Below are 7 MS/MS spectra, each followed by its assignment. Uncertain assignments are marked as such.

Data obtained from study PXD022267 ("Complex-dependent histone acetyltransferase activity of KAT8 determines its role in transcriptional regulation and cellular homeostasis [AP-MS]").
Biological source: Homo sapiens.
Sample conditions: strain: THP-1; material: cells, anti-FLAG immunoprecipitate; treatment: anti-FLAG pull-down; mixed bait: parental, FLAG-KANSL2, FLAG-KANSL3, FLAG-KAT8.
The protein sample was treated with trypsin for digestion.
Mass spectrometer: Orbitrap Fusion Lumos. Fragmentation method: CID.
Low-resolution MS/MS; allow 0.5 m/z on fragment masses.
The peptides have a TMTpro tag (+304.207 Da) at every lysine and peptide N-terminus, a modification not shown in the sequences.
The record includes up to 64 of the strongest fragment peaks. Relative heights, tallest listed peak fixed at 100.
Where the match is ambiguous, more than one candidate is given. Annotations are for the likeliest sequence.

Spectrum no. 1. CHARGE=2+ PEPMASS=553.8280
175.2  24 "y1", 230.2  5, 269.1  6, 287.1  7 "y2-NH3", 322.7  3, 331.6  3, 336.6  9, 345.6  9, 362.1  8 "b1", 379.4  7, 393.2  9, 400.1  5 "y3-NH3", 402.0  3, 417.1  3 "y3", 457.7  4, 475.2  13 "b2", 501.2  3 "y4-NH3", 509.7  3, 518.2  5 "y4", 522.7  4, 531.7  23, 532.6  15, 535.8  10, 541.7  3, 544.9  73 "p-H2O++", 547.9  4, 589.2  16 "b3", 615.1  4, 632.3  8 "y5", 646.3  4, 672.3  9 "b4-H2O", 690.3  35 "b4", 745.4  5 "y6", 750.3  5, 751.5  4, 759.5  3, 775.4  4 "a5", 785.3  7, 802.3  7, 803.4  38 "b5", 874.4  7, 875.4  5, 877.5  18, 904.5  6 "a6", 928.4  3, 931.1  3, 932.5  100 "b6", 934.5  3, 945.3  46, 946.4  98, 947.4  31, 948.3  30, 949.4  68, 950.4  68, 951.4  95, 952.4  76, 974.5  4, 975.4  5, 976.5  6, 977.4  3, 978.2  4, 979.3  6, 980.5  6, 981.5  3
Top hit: GINTLER (99%)
Formula: C41[13C]7H84N12[15N]2O15; Mass error: -0.1 ppm; Explained intensity: 33%; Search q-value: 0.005; From protein: Kinesin-like protein KIF11 (KIF11, P52732); Protein positions: 1026-1032; Taxon: Homo sapiens

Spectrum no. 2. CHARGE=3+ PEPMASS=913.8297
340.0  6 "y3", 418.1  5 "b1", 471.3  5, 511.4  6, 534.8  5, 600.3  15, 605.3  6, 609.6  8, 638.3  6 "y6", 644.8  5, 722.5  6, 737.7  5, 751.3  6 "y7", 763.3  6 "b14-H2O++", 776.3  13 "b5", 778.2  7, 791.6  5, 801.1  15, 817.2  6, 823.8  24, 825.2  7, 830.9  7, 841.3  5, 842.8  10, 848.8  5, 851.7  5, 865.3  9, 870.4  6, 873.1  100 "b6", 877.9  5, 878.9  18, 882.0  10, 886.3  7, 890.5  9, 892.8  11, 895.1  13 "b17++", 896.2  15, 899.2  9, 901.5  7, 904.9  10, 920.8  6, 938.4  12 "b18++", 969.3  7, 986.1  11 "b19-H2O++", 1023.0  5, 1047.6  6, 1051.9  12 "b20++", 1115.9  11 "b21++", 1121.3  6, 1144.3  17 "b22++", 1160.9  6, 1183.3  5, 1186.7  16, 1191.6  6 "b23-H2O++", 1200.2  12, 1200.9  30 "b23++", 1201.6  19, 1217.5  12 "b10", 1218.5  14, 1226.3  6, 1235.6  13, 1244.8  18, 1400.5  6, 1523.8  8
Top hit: LVATSPGSSLPGATSASSLLQGLSFS (90%)
Formula: C114[13C]7H200N28[15N]2O41; Mass error: +0.4 ppm; Explained intensity: 38%; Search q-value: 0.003; From protein: KAT8 regulatory NSL complex subunit 3 (KANSL3, Q9P2N6); Protein positions: 732-757; Taxon: Homo sapiens

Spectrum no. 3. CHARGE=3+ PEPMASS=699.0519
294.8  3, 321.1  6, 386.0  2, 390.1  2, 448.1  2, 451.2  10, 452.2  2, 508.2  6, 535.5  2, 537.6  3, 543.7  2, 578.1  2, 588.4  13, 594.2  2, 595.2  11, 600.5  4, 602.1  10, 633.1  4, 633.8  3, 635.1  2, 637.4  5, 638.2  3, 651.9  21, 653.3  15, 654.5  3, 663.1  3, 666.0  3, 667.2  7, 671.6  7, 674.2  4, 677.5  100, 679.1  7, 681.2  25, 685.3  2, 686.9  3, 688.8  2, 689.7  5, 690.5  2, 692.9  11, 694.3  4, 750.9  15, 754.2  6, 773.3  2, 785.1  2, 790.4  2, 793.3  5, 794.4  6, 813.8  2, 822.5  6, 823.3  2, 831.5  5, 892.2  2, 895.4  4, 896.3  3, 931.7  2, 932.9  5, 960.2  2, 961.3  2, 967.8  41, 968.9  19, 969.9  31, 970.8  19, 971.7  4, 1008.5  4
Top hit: not identified

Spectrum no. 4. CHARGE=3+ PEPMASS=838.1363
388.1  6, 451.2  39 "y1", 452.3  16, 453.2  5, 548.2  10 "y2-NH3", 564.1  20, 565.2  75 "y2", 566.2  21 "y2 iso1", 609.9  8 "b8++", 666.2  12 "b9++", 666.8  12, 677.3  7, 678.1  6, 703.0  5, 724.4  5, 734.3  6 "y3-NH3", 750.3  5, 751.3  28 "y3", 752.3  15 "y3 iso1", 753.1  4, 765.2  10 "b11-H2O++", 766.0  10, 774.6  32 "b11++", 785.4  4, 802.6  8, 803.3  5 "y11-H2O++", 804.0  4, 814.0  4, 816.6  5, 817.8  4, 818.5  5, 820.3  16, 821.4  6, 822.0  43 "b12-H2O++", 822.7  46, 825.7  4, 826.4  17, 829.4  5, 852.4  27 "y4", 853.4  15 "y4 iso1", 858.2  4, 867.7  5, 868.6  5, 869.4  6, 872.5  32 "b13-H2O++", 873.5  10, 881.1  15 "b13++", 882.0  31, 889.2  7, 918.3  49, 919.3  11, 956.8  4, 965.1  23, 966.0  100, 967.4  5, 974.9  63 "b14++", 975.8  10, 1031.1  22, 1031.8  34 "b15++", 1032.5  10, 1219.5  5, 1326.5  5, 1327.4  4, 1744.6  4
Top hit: LGDLWTLDIDTLTWNK (90%)
Formula: C104[13C]14H184N22[15N]4O33; Mass error: +0.0 ppm; Explained intensity: 47%; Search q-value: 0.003; From protein: Host cell factor 1 (HCFC1, P51610); Protein positions: 229-244; Taxon: Homo sapiens

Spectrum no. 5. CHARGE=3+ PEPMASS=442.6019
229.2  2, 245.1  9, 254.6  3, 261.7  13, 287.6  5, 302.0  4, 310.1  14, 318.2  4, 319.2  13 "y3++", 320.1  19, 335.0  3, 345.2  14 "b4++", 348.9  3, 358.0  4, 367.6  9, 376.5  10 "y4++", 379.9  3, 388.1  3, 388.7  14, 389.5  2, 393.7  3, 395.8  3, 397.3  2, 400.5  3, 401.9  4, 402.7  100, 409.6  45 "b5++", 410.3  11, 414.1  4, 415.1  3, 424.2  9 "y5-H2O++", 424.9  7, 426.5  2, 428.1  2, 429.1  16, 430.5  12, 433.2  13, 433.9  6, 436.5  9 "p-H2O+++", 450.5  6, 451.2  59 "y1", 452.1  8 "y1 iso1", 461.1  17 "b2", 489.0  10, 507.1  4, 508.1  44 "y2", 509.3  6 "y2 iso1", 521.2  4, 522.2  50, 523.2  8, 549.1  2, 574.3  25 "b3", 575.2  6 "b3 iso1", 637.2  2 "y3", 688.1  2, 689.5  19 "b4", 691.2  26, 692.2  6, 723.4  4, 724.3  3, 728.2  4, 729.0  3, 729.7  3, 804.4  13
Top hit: GVLDEGK (95%)
Formula: C46[13C]14H102N10[15N]4O18; Mass error: -0.7 ppm; Explained intensity: 39%; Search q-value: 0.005; From protein: Small ribosomal subunit protein uS4 (RPS9, P46781); Protein positions: 85-91; Taxon: Homo sapiens

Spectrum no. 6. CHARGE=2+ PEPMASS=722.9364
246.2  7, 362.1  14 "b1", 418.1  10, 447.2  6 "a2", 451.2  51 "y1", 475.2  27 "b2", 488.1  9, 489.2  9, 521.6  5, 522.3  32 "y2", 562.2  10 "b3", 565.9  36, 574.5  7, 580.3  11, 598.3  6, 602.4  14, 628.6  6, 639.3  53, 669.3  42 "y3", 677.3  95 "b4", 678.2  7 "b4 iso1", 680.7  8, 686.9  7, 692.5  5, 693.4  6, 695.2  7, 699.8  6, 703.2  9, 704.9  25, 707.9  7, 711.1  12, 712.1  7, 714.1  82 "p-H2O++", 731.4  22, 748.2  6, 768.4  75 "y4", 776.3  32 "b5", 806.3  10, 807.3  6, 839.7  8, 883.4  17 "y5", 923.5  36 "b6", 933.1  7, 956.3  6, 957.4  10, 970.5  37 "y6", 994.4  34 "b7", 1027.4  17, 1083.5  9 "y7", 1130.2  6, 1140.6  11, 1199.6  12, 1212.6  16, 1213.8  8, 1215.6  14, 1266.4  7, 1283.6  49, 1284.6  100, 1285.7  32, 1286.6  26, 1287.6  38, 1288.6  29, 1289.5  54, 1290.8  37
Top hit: GISDVFAK (99%)
Formula: C54[13C]14H111N11[15N]4O18; Mass error: -0.0 ppm; Explained intensity: 43%; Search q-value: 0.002; From protein: Nucleolin (NCL, P19338); Protein positions: 326-333; Taxon: Homo sapiens

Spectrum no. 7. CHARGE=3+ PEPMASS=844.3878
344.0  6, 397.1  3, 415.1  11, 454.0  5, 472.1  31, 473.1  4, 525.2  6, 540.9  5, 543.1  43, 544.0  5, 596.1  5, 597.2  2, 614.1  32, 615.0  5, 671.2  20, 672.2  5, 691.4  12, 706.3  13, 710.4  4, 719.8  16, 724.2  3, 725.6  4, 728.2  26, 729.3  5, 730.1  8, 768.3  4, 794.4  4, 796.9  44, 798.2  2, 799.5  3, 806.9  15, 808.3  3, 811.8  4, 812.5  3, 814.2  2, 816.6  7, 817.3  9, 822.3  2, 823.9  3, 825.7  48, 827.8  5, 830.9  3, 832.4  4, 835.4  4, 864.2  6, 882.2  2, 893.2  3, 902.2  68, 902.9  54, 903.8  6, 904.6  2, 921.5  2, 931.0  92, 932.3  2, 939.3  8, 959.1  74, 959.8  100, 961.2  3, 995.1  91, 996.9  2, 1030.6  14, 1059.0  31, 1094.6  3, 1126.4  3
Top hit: no reliable match